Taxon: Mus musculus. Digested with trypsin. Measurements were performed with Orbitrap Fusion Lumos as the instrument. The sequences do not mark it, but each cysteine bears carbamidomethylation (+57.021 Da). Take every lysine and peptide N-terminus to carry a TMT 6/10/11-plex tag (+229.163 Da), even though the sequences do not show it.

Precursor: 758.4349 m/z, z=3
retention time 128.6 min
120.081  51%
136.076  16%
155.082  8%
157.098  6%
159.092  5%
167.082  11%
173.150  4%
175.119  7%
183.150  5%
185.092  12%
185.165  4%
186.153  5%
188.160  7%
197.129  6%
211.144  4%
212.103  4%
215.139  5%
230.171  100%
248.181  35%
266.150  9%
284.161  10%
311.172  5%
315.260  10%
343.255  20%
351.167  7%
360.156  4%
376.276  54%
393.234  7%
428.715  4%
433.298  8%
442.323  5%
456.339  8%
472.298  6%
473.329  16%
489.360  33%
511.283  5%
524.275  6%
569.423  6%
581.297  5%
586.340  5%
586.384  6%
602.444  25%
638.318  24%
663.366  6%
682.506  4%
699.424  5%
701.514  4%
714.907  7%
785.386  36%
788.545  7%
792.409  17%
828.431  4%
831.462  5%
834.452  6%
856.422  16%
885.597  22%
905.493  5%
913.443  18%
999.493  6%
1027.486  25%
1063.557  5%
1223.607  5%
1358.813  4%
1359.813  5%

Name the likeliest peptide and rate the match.
YMGGFAGNITFPSVILK 99%

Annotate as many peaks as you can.
120.081 -> imm F, 136.076 -> imm Y, 157.098 -> PS-CO internal, 167.082 -> PS-H2O internal, 185.092 -> PS internal, 197.129 -> IT-H2O internal, 215.139 -> IT internal, 230.171 -> cleaved tag, 266.150 -> PSV-H2O internal, 284.161 -> PSV internal, 376.276 -> y1, 393.234 -> b1, 489.360 -> y2, 524.275 -> b2, 581.297 -> b3, 602.444 -> y3, 638.318 -> b4, 701.514 -> y4, 785.386 -> b5, 788.545 -> y5, 828.431 -> a6, 856.422 -> b6, 885.597 -> y6, 913.443 -> b7, 999.493 -> a8, 1027.486 -> b8, 1223.607 -> b10-H2O

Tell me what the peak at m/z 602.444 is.
Peak at m/z 602.444, assigned y3: the last 3 residues (ILK), charge 1+.

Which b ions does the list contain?
b1, b2, b3, b4, b5, b6, b7 and b8.